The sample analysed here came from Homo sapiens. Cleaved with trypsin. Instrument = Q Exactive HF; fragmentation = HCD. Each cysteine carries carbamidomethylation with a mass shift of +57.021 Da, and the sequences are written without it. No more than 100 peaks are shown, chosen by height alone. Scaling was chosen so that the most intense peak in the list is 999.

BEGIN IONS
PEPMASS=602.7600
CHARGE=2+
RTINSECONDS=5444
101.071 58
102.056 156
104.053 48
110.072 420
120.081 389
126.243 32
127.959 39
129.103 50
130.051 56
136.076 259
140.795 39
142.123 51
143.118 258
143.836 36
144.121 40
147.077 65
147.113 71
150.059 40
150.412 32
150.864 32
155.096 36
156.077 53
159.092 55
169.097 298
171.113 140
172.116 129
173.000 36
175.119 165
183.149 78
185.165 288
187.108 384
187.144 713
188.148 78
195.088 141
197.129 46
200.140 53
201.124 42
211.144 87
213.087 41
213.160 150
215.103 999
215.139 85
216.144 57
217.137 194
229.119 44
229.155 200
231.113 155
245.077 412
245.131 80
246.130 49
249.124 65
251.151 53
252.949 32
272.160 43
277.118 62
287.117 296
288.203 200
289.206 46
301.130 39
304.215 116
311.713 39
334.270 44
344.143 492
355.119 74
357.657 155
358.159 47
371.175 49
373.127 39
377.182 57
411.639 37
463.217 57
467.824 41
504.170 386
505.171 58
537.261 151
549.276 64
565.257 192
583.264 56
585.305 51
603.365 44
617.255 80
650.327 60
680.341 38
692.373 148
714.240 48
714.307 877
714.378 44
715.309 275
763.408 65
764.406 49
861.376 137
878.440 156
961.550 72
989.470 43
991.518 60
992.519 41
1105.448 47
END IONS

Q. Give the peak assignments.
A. 150.06 [y1]; 287.12 [y2]; 504.17 [y4]; 617.26 [y5]; 714.31 [y6]; 357.66 [y6^2]; 1105.45 [y9]; 215.10 [b2]; 344.14 [b3]; 861.38 [b7]; 187.11 [a2]; 355.12 [internal CGH]; 371.18 [internal PLC]; 565.26 [internal PLCGH]; 102.06 [imm. E]; 104.05 [imm. M]; 110.07 [imm. H]; 120.08 [imm. F]; 358.16 [y6^2 13C]; 505.17 [y4 13C]; 715.31 [y6 13C]

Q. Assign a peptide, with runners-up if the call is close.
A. VDEFPLCGHM (almost certain)

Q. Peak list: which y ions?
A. y1, y2, y4, y5, y6 and y9.

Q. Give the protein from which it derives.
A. Large ribosomal subunit protein uL16 (RPL10, P27635), residues 43 to 52.

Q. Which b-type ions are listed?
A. b2, b3 and b7.

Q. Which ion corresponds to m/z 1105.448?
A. m/z 1105.448 = y9; the last 9 residues (DEFPLCGHM), charge 1+.